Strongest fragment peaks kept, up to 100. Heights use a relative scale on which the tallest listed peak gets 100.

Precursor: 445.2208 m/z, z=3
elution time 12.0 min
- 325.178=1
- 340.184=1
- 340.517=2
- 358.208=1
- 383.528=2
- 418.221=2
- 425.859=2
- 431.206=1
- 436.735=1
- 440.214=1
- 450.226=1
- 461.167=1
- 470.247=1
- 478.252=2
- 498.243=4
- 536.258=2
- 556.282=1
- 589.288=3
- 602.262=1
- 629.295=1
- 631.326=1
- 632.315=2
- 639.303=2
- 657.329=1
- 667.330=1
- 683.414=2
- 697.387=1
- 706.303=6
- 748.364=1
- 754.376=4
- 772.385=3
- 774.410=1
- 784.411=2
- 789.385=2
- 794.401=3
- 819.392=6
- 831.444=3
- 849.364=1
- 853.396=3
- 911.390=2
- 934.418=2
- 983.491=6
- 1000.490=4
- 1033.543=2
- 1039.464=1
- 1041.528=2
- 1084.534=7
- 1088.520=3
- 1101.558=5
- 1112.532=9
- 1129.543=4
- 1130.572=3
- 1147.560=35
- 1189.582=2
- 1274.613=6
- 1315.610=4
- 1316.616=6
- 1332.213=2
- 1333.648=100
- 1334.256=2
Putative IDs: {"RSRDISREEW": "99%"}
Monoisotopic mass: 1332.6535 Da | Precursor mass error: -9.7 ppm | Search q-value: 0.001 | Protein match: Cip1-interacting zinc finger protein (CIZ1, Q9ULV3) | Location: 767-776 | Organism: Homo sapiens | Neutral mass: 1332.641 Da
Peak identities: 706.303 = y5, 819.392 = y6 +I, 934.418 = y7 +D, 589.288 = y9++ +SR, 358.208 = b6++, 1000.490 = b8 +RE, 1129.543 = b9 +E, 602.262 = y4-NH3, 498.243 = b4-NH3, 697.387 = b6-H2O, 983.491 = b8-NH3, 1112.532 = b9-NH3, 556.282 = b9-H2O++, 1101.558 = a9, 667.330 = precursor++, 1333.648 = precursor

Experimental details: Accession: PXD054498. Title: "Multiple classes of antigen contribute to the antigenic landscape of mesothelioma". Sample from Homo sapiens. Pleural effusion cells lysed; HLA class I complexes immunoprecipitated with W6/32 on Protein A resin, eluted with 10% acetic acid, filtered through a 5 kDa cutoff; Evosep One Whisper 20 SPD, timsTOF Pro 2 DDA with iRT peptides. The peptides were analyzed without enzymatic digestion. Data acquired on Bruker Daltonics timsTOF series.